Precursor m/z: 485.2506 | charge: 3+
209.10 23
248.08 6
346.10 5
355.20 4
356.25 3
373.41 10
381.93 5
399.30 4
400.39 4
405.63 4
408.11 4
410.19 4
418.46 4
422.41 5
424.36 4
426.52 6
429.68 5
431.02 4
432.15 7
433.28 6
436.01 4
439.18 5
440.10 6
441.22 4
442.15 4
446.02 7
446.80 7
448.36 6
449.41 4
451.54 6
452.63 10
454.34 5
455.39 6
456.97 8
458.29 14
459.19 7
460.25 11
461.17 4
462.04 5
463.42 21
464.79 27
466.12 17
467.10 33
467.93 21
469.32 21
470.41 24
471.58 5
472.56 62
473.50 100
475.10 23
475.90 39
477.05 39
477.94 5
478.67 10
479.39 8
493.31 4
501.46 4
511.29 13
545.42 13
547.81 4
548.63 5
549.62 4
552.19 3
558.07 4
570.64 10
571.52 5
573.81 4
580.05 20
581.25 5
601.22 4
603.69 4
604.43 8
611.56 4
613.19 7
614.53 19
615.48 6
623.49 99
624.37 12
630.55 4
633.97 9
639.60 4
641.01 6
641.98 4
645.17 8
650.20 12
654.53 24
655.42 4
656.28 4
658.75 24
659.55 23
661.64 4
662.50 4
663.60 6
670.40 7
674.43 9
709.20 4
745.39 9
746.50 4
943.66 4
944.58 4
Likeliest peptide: HASGGTPTAELREK (almost certain, 99%)
Modified residues: none; Theoretical neutral mass: 1452.7321 Da; Error: -1.5 ppm; Share of listed intensity explained: 32%; Bond coverage: 9 of 13; Order not shown by the fragments: P7-T8, L11-E13
Marked peaks:
209.10: b2
373.41: y6++
410.19: b5
463.42: y8-H2O++
472.56: y8++
511.29: b6
545.42: y4
580.05: y11++
614.53: y12-H2O++
623.49: y12++
654.53: b13++
658.75: y13++
674.43: y5
745.39: y6
746.50: y6 isotope
943.66: y8

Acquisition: Peptides were produced with trypsin as the protease. For these measurements the instrument was LTQ Orbitrap and fragmentation was done by CID. The fragment scans are low resolution (about ±0.5 m/z).